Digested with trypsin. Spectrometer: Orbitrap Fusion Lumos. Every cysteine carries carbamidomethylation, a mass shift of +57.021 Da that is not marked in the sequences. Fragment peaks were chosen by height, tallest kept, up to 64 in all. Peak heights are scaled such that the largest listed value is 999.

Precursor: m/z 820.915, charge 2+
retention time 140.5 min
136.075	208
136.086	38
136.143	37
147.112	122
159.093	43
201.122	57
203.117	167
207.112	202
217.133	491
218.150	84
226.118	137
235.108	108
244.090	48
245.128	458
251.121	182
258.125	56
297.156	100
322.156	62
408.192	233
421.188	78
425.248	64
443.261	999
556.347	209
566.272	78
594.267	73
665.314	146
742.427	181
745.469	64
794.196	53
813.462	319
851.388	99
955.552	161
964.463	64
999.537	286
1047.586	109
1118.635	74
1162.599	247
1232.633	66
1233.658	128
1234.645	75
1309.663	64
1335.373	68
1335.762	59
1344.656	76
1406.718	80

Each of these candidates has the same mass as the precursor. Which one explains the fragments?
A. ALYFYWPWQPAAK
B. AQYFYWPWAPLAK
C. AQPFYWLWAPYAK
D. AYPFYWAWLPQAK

D, that is, AYPFYWAWLPQAK.

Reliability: 99%
Matched peaks: 443.26 = y4; 217.13 = internal PF-CO; 245.13 = internal PF; 813.46 = y7; 999.54 = y8; 1162.60 = y9; 408.19 = internal YPF; 556.35 = y5; 136.08 = imm. Y; 207.11 = a2; 742.43 = y6; 226.12 = internal PQ; 147.11 = y1; 235.11 = b2; 297.16 = internal PQA; 851.39 = internal PFYWAW; 218.15 = y2; 1406.72 = y11; 421.19 = internal YWA; 594.27 = internal PFYW; 425.25 = y4-H2O; 1309.66 = y10; 201.12 = y2-NH3; 258.13 = internal WA; 159.09 = imm. W